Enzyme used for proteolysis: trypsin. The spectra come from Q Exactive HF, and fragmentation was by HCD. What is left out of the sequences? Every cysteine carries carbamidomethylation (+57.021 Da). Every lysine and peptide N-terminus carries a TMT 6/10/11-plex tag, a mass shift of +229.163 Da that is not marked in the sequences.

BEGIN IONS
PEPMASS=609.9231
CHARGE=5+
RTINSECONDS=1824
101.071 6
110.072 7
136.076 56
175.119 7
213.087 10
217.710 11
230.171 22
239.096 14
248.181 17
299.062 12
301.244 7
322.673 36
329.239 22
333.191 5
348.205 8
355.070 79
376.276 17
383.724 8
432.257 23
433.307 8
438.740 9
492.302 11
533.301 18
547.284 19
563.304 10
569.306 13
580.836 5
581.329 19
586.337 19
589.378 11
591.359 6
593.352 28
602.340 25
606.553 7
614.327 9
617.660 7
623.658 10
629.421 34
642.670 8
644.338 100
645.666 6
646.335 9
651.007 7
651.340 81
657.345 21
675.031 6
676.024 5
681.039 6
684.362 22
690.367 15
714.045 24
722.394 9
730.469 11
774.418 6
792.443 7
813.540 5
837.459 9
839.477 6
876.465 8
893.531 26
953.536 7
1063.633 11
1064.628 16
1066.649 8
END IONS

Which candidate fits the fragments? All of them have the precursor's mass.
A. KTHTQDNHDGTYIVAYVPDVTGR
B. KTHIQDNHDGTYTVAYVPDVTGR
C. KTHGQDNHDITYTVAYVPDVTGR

B
Matches among the b and y ions: 9 for A, 13 for B and 11 for C.

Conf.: 0.99
Annotation: imm(Q) = 101.071; imm(H) = 110.072; imm(Y) = 136.076; y1 = 175.119; whole tag = 230.171; y6^2 = 322.673; y3 = 333.191; y4 = 432.257; y5 = 547.284; b11^3 = 569.306; b6^2 = 591.359; b12^3 = 623.658; y6 = 644.338; b13^3 = 657.345; b14^3 = 690.367; b15^3 = 714.045; b9^2 = 774.418